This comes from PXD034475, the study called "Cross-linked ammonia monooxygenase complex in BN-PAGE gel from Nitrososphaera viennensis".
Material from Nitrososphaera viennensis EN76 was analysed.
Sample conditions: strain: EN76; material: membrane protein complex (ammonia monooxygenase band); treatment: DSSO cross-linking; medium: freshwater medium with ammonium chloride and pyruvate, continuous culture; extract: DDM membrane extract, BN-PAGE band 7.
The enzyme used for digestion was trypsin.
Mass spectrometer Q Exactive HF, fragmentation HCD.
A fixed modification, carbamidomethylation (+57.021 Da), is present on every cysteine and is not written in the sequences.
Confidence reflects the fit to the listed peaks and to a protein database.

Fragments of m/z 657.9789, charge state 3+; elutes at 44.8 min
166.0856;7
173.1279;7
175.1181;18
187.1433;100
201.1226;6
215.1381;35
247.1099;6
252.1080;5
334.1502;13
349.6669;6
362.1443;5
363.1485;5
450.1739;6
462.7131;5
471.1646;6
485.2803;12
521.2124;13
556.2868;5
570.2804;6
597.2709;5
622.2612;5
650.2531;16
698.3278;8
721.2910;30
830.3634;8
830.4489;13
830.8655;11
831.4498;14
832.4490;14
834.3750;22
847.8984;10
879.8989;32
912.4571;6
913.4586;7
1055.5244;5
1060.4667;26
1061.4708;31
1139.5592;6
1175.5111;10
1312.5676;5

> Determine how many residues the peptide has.
The peptide is 17 residues long.

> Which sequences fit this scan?
#1 TIVM(ox)VTHNPELAEACDR (confidence 99%)

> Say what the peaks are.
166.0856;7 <?>
173.1279;7 <internal-VT-CO>
175.1181;18 <y1>
187.1433;100 <a2>
201.1226;6 <internal-VT>
215.1381;35 <b2>
247.1099;6 <internal-VM(ox)>
252.1080;5 <internal-HN>
334.1502;13 <?>
349.6669;6 <?>
362.1443;5 <?>
363.1485;5 <?>
450.1739;6 <y3>
462.7131;5 <?>
471.1646;6 <?>
485.2803;12 <?>
521.2124;13 <y4>
556.2868;5 <?>
570.2804;6 <?>
597.2709;5 <?>
622.2612;5 <?>
650.2531;16 <y5>
698.3278;8 <?>
721.2910;30 <y6>
830.3634;8 <?>
830.4489;13 <?>
830.8655;11 <?>
831.4498;14 <?>
832.4490;14 <?>
834.3750;22 <y7>
847.8984;10 <?>
879.8989;32 <?>
912.4571;6 <b8>
913.4586;7 <?>
1055.5244;5 <?>
1060.4667;26 <y9>
1061.4708;31 <y9 13C>
1139.5592;6 <?>
1175.5111;10 <?>
1312.5676;5 <?>

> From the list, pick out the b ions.
b2 and b8.